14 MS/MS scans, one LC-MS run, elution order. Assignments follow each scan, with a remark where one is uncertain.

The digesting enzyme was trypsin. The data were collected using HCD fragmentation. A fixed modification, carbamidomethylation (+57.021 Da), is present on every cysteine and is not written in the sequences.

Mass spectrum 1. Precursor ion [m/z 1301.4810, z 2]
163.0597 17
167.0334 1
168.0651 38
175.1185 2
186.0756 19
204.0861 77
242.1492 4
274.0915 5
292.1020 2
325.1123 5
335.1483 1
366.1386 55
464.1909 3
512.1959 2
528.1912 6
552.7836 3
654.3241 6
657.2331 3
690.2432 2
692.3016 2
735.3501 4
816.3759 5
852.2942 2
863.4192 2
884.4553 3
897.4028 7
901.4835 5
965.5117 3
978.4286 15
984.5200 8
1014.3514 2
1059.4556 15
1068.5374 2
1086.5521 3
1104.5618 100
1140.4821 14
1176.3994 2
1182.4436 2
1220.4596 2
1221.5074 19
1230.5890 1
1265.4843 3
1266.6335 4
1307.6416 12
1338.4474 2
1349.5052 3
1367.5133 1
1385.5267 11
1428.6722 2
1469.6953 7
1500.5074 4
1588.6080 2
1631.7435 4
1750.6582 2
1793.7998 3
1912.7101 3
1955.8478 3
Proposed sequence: NCTDIDECR carrying about 1420 Da of N-glycan of unsettled composition
P(correct): 90%
Interpreted peaks: oxonium HexNAc 204.09, oxonium HexHexNAc 366.14, oxonium HexNAc-2H2O 168.07, oxonium HexNAc-H2O 186.08, Y1 1385.53, oxonium Hex2HexNAc 528.19, Y4 1912.71, y3 464.19, y5 692.30, y1 175.12, Y2 1588.61, Y0 1182.44, Y3 1750.66, y2 335.15

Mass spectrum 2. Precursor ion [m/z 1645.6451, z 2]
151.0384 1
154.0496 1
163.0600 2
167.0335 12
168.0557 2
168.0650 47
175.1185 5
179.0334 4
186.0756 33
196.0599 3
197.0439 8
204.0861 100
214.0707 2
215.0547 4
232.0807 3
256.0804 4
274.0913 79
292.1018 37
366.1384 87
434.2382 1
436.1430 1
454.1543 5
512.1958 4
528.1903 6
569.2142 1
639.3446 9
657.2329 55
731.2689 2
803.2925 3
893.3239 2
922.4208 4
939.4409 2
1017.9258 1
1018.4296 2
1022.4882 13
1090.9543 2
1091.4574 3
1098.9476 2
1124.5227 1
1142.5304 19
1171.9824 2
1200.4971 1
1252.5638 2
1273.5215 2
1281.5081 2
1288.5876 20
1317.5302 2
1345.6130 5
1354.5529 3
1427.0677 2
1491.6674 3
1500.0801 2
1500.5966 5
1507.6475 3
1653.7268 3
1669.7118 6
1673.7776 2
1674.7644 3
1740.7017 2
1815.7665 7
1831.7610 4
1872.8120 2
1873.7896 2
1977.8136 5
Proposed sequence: AN[+2350.8304]DTSYIR
P(correct): 90%
Modifications: an N-glycan of composition HexNAc4Hex5Fuc1NeuAc2 on N2
Interpreted peaks: oxonium HexNAc 204.09, oxonium HexHexNAc 366.14, oxonium NeuAc-H2O 274.09, oxonium HexHexNAcNeuAc 657.23, oxonium HexNAc-2H2O 168.07, oxonium NeuAc 292.10, oxonium HexNAc-H2O 186.08, Y1+Fuc 1288.59, Y1 1142.53, y5 639.34, oxonium Hex2HexNAc 528.19, Y4 1669.71, Y2 1345.61, y1 175.12, oxonium HexHexNAcFuc 512.20, Y5 1831.76, Y2+Fuc 1491.67, Y3 1507.65, Y0 939.44, y3-NH3 434.24

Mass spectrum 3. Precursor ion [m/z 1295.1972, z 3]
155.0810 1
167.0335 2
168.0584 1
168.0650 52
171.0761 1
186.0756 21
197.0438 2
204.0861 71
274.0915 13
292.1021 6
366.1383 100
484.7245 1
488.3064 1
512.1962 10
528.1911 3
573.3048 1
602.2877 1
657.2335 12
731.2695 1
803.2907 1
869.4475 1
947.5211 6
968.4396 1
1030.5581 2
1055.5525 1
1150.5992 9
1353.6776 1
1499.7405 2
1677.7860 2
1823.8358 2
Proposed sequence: NMTLLVEK carrying about 2936 Da of N-glycan of unsettled composition
P(correct): 90%
Interpreted peaks: oxonium HexHexNAc 366.14, oxonium HexNAc 204.09, oxonium HexNAc-2H2O 168.07, oxonium HexNAc-H2O 186.08, oxonium NeuAc-H2O 274.09, oxonium HexHexNAcNeuAc 657.23, oxonium HexHexNAcFuc 512.20, Y1 1150.60, Y0 947.52, oxonium NeuAc 292.10, oxonium Hex2HexNAc 528.19, Y4 1677.79, Y2+Fuc 1499.74, b5 573.30, Y2 1353.68, y4 488.31

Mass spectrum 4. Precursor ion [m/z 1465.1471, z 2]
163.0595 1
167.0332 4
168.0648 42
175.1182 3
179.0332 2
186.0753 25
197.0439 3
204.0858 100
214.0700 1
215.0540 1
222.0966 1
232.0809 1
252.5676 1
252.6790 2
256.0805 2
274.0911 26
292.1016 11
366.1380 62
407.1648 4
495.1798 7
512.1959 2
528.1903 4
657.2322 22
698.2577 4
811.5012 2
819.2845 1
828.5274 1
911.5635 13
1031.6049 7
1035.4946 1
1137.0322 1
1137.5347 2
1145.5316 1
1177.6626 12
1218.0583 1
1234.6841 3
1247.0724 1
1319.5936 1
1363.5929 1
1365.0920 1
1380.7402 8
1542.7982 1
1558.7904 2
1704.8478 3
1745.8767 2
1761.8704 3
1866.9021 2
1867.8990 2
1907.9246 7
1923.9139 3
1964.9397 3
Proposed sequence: not identified

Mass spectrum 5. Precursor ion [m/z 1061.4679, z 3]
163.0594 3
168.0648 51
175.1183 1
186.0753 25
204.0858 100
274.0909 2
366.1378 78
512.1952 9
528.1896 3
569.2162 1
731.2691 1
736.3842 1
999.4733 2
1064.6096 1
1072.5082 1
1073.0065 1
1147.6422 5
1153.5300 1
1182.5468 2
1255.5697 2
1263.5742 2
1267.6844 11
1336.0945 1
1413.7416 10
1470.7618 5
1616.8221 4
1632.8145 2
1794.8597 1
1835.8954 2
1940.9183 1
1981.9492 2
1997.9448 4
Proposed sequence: none found

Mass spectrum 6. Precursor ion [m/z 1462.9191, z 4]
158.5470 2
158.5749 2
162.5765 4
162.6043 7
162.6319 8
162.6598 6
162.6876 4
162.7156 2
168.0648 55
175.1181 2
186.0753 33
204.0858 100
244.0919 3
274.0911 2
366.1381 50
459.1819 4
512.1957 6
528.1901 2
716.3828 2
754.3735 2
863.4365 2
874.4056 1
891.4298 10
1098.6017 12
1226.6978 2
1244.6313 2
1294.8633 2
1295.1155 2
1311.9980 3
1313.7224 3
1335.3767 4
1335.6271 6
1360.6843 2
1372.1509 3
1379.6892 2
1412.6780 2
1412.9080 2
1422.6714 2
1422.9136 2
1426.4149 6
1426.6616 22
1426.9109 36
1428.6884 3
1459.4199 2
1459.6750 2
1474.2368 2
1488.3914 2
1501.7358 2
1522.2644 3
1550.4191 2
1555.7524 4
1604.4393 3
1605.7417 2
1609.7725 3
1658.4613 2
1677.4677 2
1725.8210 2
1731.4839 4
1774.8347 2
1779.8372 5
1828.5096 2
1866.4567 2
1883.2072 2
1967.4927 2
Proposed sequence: DQNTPVVHPPPTPGSCGHGGVVNISKPSVVQLNWR carrying about 2118 Da of N-glycan of unsettled composition
P(correct): 90%
Interpreted peaks: oxonium HexNAc 204.09, oxonium HexNAc-2H2O 168.06, oxonium HexHexNAc 366.14, oxonium HexNAc-H2O 186.08, y9 1098.60, b8 891.43, oxonium HexHexNAcFuc 512.20, b4 459.18, y11 1313.72, Y1+++ 1312.00, b2 244.09, a8 863.44, Y1++ 1967.49, Y1+Fuc+++ 1360.68, y1 175.12, oxonium Hex2HexNAc 528.19, Y2+++ 1379.69, b7 754.37, y5 716.38, y10 1226.70, b8-NH3 874.41

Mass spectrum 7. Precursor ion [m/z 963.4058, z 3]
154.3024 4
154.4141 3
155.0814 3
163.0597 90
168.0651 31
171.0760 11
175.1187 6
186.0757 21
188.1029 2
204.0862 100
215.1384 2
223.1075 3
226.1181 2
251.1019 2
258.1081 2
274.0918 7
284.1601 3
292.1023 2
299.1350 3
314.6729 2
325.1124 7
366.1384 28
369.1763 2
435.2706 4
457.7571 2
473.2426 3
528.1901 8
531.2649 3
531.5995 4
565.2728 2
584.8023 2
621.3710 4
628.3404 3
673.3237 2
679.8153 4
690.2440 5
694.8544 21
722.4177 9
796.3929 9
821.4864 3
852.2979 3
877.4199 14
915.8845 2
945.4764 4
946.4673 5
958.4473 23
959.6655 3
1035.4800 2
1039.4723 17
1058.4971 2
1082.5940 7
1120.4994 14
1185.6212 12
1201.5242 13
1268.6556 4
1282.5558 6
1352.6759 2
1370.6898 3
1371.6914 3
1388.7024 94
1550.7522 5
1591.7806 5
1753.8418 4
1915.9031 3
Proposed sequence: SYNVTSVLFR with an N-glycan of about 1703 Da, composition not settled
P(correct): 90%
Interpreted peaks: oxonium HexNAc 204.09, Y1 1388.70, oxonium HexNAc-2H2O 168.07, oxonium HexHexNAc 366.14, Y4++ 958.45, Y1++ 694.85, oxonium HexNAc-H2O 186.08, Y5++ 1039.47, Y3++ 877.42, Y0 1185.62, Y2++ 796.39, y6 722.42, oxonium Hex2HexNAc 528.19, y1 175.12, Y2 1591.78, Y3 1753.84, y3 435.27, y5 621.37, Y2+++ 13C 531.60, a2 223.11, y7 821.49, Y4 1915.90, Y2+++ 531.26, b2 251.10

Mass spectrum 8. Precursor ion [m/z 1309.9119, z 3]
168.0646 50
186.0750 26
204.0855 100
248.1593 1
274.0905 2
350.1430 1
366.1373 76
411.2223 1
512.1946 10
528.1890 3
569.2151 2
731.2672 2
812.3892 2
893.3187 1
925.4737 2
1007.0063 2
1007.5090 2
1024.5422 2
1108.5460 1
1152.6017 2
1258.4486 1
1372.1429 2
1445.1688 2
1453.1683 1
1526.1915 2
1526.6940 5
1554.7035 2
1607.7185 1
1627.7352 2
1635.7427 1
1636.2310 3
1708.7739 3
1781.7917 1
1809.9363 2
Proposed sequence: LNDTTLQVLNTWYTK, glycosylated (about 2118 Da of glycan, composition uncertain)
P(correct): 90%
Interpreted peaks: oxonium HexNAc 204.09, oxonium HexHexNAc 366.14, oxonium HexNAc-2H2O 168.06, oxonium HexNAc-H2O 186.08, oxonium HexHexNAcFuc 512.19, oxonium Hex2HexNAc 528.19, y8-NH3 1007.51, y6 812.39, y7 925.47, Y0 1809.94, y9 1152.60, Y1++ 1007.01, y8 1024.54, Y2++ 1108.55, y3 411.22, y2 248.16

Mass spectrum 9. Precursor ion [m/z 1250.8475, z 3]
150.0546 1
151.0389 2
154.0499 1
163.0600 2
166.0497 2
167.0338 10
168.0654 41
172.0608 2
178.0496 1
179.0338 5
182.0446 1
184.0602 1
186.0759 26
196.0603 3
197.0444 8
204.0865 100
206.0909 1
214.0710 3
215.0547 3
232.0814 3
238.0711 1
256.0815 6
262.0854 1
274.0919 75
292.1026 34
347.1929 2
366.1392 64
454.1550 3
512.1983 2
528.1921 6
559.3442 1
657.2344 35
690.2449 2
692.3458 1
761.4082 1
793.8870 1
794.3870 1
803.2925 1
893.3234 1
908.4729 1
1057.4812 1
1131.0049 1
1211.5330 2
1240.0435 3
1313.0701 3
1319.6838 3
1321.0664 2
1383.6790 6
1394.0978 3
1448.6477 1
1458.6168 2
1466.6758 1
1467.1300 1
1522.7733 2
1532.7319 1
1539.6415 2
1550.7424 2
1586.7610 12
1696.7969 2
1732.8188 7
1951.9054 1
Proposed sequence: NM[+15.9949]TLFSDLVAEK carrying about 2367 Da of N-glycan of unsettled composition
P(correct): 90%
Interpreted peaks: oxonium HexNAc 204.09, oxonium NeuAc-H2O 274.09, oxonium HexHexNAc 366.14, oxonium HexNAc-2H2O 168.07, oxonium HexHexNAcNeuAc 657.23, oxonium NeuAc 292.10, oxonium HexNAc-H2O 186.08, Y1 1586.76, oxonium Hex2HexNAc 528.19, Y0 1383.68, y3 347.19, y8 908.47, y7 761.41, y5 559.34, Y1++ 13C 794.39, Y4++ 1057.48, Y3 1951.91, Y1++ 793.89, b2 262.09, Y0++ 692.35

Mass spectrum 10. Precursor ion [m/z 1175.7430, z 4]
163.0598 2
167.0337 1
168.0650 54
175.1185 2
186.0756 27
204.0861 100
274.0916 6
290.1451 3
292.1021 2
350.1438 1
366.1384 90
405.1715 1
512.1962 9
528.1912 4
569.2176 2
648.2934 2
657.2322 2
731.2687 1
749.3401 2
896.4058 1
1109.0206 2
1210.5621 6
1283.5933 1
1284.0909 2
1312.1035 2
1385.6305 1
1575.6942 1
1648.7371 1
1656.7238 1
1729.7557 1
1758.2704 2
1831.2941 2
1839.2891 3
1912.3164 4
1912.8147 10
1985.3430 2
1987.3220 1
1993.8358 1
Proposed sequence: SLGSGGSVSQLFSNFTGSVDDR, glycosylated (about 2483 Da of glycan, composition uncertain)
P(correct): 90%
Interpreted peaks: oxonium HexNAc 204.09, oxonium HexHexNAc 366.14, oxonium HexNAc-2H2O 168.07, oxonium HexNAc-H2O 186.08, oxonium HexHexNAcFuc 512.20, Y1++ 1210.56, oxonium Hex2HexNAc 528.19, y2 290.15, Y1+Fuc++ 13C 1284.09, y6 648.29, Y2++ 1312.10, y1 175.12, y7 749.34, Y0++ 1109.02, Y1+Fuc++ 1283.59, y3 405.17, y8 896.41

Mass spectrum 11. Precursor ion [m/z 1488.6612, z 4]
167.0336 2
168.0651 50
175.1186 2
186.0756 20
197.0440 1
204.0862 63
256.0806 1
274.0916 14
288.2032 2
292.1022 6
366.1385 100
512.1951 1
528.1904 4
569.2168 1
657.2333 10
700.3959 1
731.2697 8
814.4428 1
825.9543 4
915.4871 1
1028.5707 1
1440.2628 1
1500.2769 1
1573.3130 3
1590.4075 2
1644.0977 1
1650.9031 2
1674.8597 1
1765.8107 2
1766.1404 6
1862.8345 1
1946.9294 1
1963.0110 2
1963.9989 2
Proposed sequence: RSNYTPITNVPPEVTVLTNSPVELR carrying about 3155 Da of N-glycan of unsettled composition
P(correct): 90%
Interpreted peaks: oxonium HexHexNAc 366.14, oxonium HexNAc 204.09, oxonium HexNAc-2H2O 168.07, oxonium HexNAc-H2O 186.08, oxonium NeuAc-H2O 274.09, oxonium HexHexNAcNeuAc 657.23, oxonium NeuAc 292.10, oxonium Hex2HexNAc 528.19, y15++ 825.95, Y1+Fuc++ 1573.31, y15 1650.90, y1 175.12, y2 288.20, y8 915.49, y9 1028.57, Y2+Fuc++ 1674.86, oxonium HexHexNAcFuc 512.20, Y1++ 1500.28, y6 700.40, y7 814.44

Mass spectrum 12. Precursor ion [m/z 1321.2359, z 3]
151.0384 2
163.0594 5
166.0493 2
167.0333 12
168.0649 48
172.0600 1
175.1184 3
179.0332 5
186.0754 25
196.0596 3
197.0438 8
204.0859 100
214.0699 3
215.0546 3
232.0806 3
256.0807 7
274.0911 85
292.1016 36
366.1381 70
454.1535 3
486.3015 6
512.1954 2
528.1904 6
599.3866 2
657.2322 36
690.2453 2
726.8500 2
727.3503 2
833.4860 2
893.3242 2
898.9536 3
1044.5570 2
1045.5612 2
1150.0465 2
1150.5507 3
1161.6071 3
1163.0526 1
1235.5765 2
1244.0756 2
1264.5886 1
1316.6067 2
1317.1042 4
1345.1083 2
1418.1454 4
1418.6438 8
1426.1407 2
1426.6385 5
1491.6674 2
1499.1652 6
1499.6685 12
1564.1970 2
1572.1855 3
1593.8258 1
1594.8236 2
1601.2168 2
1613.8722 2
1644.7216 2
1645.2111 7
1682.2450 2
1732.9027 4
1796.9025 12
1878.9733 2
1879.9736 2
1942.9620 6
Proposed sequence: M[+15.9949]IENGSLSFLPTLR, glycosylated (about 2368 Da of glycan, composition uncertain)
P(correct): 90%
Interpreted peaks: oxonium HexNAc 204.09, oxonium NeuAc-H2O 274.09, oxonium HexHexNAc 366.14, oxonium HexNAc-2H2O 168.06, oxonium HexHexNAcNeuAc 657.23, oxonium NeuAc 292.10, oxonium HexNAc-H2O 186.08, Y1 1796.90, Y1+Fuc 1942.96, oxonium Hex2HexNAc 528.19, y4 486.30, Y1++ 898.95, y1 175.12, Y0 13C 1594.82, oxonium HexHexNAcFuc 512.20, y7 833.49, y5 599.39, Y0 1593.83

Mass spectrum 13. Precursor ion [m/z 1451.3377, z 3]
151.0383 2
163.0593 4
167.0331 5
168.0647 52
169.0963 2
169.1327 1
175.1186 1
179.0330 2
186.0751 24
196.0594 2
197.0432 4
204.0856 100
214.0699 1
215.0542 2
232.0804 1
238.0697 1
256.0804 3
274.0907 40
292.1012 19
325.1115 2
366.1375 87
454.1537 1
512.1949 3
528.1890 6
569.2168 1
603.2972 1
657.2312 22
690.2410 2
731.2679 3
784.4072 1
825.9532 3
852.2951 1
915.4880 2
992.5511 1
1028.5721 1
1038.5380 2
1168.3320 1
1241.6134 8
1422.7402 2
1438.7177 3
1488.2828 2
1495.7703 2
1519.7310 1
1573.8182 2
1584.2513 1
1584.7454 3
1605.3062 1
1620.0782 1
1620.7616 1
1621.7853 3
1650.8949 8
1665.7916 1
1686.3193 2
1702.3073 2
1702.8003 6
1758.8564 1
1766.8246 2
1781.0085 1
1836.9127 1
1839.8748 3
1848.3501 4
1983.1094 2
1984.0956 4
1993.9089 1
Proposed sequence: none found

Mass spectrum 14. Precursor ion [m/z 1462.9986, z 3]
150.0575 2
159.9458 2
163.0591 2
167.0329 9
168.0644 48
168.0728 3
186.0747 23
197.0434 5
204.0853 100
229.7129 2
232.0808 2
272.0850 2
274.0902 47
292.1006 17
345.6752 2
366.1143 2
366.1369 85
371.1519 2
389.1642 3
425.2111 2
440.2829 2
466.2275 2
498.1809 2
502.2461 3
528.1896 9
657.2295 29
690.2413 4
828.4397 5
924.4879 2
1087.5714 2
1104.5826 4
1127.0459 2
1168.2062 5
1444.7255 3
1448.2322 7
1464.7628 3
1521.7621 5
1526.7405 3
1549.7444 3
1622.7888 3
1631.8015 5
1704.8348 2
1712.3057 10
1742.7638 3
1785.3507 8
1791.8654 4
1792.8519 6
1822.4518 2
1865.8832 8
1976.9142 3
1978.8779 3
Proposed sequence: SDSVILNVLYGPDAPTISPLNTSYR, glycosylated (about 1695 Da of glycan, composition uncertain)
P(correct): 90%
Interpreted peaks: oxonium HexNAc 204.09, oxonium HexHexNAc 366.14, oxonium HexNAc-2H2O 168.06, oxonium NeuAc-H2O 274.09, oxonium HexHexNAcNeuAc 657.23, oxonium HexNAc-H2O 186.07, oxonium NeuAc 292.10, oxonium Hex2HexNAc 528.19, Y1++ 1448.23, Y5++ 1792.85, b8 828.44, b10 1104.58, b5 502.25, Y2+Fuc++ 1622.79, b4 389.16, b14 1444.73, b9-NH3 924.49, b4-H2O 371.15, y3 425.21, int VILN 440.28, b3-H2O 272.09